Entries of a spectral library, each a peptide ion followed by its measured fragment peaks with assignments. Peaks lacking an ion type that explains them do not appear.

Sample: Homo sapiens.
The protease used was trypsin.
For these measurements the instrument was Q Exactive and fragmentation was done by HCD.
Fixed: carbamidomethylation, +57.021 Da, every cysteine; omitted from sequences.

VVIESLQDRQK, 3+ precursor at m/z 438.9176
m/z = 101.071 | i = 167 | ion = immonium Q; m/z = 102.055 | i = 153 | ion = immonium E; m/z = 129.102 | i = 567 | ion = y1-H2O; m/z = 147.113 | i = 152 | ion = y1; m/z = 171.149 | i = 999 | ion = a2; m/z = 199.144 | i = 341 | ion = b2; m/z = 312.155 | i = 134 | ion = internal IES-H2O; m/z = 330.166 | i = 201 | ion = internal IES
m/z = 431.272 | i = 160 | ion = y3; m/z = 493.255 | i = 241 | ion = y8-H2O(2+); m/z = 502.261 | i = 305 | ion = y8(2+); m/z = 546.299 | i = 551 | ion = y4; m/z = 558.804 | i = 359 | ion = y9(2+); m/z = 657.332 | i = 113 | ion = y5-NH3; m/z = 674.356 | i = 465 | ion = y5; m/z = 787.439 | i = 152 | ion = y6
m/z = 874.472 | i = 707 | ion = y7; m/z = 1003.516 | i = 380 | ion = y8
How sure: high